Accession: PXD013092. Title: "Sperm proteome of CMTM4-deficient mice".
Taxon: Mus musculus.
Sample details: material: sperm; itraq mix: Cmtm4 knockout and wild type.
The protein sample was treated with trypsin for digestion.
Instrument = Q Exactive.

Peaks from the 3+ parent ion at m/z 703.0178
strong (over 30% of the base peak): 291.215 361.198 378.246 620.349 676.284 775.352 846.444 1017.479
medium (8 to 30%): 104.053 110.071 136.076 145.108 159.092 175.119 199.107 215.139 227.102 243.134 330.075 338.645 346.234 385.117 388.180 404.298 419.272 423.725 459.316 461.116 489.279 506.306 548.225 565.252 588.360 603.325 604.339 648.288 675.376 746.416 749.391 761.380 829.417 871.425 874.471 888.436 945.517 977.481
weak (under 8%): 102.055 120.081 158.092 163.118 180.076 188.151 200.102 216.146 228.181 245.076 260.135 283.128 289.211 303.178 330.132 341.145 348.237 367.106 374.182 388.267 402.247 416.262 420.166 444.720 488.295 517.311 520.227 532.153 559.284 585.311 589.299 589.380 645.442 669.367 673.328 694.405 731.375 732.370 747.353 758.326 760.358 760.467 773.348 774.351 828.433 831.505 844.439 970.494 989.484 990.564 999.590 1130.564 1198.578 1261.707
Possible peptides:
1. [iTRAQ4plex]-DC[Carbamidomethyl]QQVLELMPENQSK[iTRAQ4plex] - confident, 99%
Mods: an iTRAQ 4-plex tag on the N-terminus, carbamidomethylation on C2 and an iTRAQ 4-plex tag on K15; Formula: C82[13C]6H147N23[15N]2O30S2; Precursor mass error: -0.6 ppm; Bond coverage: 14 of 14; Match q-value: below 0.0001; Protein match: Tetratricopeptide repeat domain 39D (Ttc39d, Q0VF76); Order not fixed by the main ion series: none
Ion assignments: 291.215 = y1; 378.246 = y2; 506.306 = y3; 620.349 = y4; 749.391 = y5; 846.444 = y6; 423.725 = y6²⁺; 977.481 = y7; 844.439 = y13²⁺; 260.135 = b1; 420.166 = b2; 548.225 = b3; 676.284 = b4; 775.352 = b5; 888.436 = b6; 1017.479 = b7; 1130.564 = b8; 488.295 = y3-H2O; 489.279 = y3-NH3; 603.325 = y4-NH3; 731.375 = y5-H2O; 732.370 = y5-NH3; 828.433 = y6-H2O; 829.417 = y6-NH3; 758.326 = b5-NH3; 520.227 = a3; 648.288 = a4; 747.353 = a5; 989.484 = a7; 199.107 = PE-CO internal; 215.139 = LE-CO internal; 227.102 = PE internal; 243.134 = LE internal; 341.145 = PEN internal; 102.055 = imm. E; 104.053 = imm. M; 145.108 = cleaved tag